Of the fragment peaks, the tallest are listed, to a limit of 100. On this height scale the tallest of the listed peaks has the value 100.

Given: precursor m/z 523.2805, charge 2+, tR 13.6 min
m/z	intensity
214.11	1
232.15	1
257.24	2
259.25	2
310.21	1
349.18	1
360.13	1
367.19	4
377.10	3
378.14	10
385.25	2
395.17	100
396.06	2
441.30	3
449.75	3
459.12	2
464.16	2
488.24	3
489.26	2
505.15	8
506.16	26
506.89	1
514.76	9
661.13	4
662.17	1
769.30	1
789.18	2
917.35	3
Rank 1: KKKPGTEEE (prob. 0.99)
Mods: none
Formula: C44H76N12O17
Calculated mass: 1044.5451 Da
Precursor mass error: +1.2 ppm
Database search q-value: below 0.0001
Species: Bacillus subtilis
Ions assigned:
m/z 661.13: y6
m/z 789.18: y7
m/z 395.17: y7++
m/z 917.35: y8
m/z 257.24: b2
m/z 449.75: b8++
m/z 367.19: b3-H2O
m/z 662.17: y6 13C

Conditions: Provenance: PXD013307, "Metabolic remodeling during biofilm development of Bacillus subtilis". The sample derives from Bacillus subtilis subsp. subtilis NCIB 3610 = ATCC 6051 = DSM 10. Sample details: strain: NCIB 3610; material: pellicle biofilm cells; time: 28 h. Protease used: trypsin. MS/MS fragmentation: HCD. Fragment tolerance: 0.5 m/z.